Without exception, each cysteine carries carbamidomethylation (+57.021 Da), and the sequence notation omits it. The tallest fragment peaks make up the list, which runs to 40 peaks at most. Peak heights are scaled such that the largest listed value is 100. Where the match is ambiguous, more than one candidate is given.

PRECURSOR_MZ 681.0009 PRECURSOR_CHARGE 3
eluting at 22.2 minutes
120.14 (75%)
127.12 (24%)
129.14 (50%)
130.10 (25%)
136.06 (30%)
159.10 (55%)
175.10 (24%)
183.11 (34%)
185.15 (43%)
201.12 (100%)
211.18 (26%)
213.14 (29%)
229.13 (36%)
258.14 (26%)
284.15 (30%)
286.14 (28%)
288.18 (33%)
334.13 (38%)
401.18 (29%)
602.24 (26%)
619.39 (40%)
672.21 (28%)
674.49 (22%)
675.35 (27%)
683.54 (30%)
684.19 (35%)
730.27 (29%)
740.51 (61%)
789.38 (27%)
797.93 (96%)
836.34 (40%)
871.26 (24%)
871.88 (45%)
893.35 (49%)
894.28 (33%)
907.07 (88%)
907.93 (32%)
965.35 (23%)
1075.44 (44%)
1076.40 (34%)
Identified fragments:
175.10: y1
288.18: y2
602.24: y5
730.27: y6
893.35: y7
619.39: y10^2
684.19: y11^2
740.51: y12^2
797.93: y13^2
871.88: y14^2
907.07: y15^2
229.13: b2
211.18: b2-18
201.12: a2
789.38: y13-17^2 or y13-18^2
120.14: F immonium
136.06: Y immonium
894.28: y7 iso1
Best candidate: EVAFDLEESKYQNAELR
Confidence in the match: 99%
Lower-ranked matches: n/a
Chemical formula: C89H137N23O32
Matched intensity: 54%
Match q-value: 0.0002
Precursor neutral mass: 2039.981 Da
Order not fixed by the main ion series: E1-V2, E8-K10, N13-E15

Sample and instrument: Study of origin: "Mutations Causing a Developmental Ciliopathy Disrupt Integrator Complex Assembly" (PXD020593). Species in the dataset: Drosophila melanogaster and Homo sapiens. enzyme=trypsin. The experiment used Orbitrap Fusion as its mass spectrometer. MS2 resolution: low (0.5 m/z tolerance).